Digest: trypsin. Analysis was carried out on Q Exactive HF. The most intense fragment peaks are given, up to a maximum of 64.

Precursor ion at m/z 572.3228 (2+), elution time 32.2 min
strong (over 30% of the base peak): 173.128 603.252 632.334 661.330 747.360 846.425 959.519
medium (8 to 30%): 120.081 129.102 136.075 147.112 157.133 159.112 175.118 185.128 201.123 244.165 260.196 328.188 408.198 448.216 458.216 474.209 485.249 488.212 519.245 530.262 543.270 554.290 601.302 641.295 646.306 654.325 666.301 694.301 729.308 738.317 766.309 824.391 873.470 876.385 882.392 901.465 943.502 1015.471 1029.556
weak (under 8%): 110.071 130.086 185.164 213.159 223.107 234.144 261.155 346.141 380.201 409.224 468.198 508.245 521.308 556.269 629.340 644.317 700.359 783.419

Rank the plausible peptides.
1) LALVDLAGSER	high

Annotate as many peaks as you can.
a2 = 157.133, y1 = 175.118, b2 = 185.128, int. LVD = 328.188, y4 = 448.216, y5 = 519.245, y6 = 632.334, y7 = 747.360, y8 = 846.425, y9 = 959.519

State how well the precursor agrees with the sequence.
Error +1.3 ppm vs. calculated m/z 572.3220.